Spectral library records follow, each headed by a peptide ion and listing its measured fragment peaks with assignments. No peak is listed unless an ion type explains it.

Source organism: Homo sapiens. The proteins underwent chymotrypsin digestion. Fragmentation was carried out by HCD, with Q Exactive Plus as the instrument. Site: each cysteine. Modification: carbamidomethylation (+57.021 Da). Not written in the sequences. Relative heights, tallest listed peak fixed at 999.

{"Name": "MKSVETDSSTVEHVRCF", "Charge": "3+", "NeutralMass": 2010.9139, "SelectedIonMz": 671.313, "Mz": [1221.566, 1134.542, 1047.501, 946.452, 876.894, 867.891, 847.386, 833.377, 783.845, 774.842, 718.345, 611.286, 581.286, 482.217, 359.677, 260.142, 187.108, 159.113, 110.072, 104.053], "y": [278, 224, 272, 330, 999, 260, 707, 262, 570, 229, 701, 395, 468, 615, 219, 691, 376, 473, 257, 388], "annotation": ["y10", "y9", "y8", "y7", "y15^2+", "y15-H2O^2+", "y6", "y14^2+", "y13^2+", "y13-H2O^2+", "y5", "y10^2+", "y4", "y3", "y5^2+", "b2", "int. SV", "int. SV-CO", "H immonium", "M immonium"]}
Certainty: 0.99

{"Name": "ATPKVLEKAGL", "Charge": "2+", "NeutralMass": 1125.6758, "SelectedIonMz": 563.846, "Mz": [954.597, 857.549, 729.451, 630.388, 554.840, 517.298, 477.802, 460.781, 429.277, 388.256, 325.223, 226.155, 189.123, 173.092, 145.097, 132.102], "y": [130, 119, 299, 192, 583, 102, 999, 76, 142, 95, 80, 346, 73, 178, 153, 85], "annotation": ["y9", "y8", "y7", "y6", "precursor-H2O^2+", "y5", "y9^2+", "b9-H2O^2+", "y8^2+", "y4", "int. PKV", "int. PK", "y2", "b2", "a2", "y1"]}
Certainty: 0.99

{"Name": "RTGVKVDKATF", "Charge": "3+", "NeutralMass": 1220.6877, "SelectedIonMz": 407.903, "Mz": [756.438, 680.357, 662.347, 581.291, 542.339, 528.811, 525.314, 519.805, 478.286, 469.281, 466.267, 442.768, 414.244, 402.228, 401.899, 396.222, 386.251, 321.208, 315.177, 312.202, 267.133, 244.129, 166.086, 120.081], "y": [90, 146, 57, 214, 366, 148, 68, 95, 167, 272, 62, 150, 670, 79, 80, 121, 653, 139, 328, 100, 113, 116, 580, 999], "annotation": ["b7", "y6", "y6-H2O", "y5", "b5", "b10^2+", "b5-NH3", "b10-H2O^2+", "b9^2+", "b9-H2O^2+", "y4", "b8^2+", "b4", "precursor-NH3^3+", "precursor-H2O^3+", "y7-NH3^2+", "a4", "b6^2+", "b3", "b6-H2O^2+", "y2", "int. DK", "y1", "F immonium"]}
Certainty: 0.99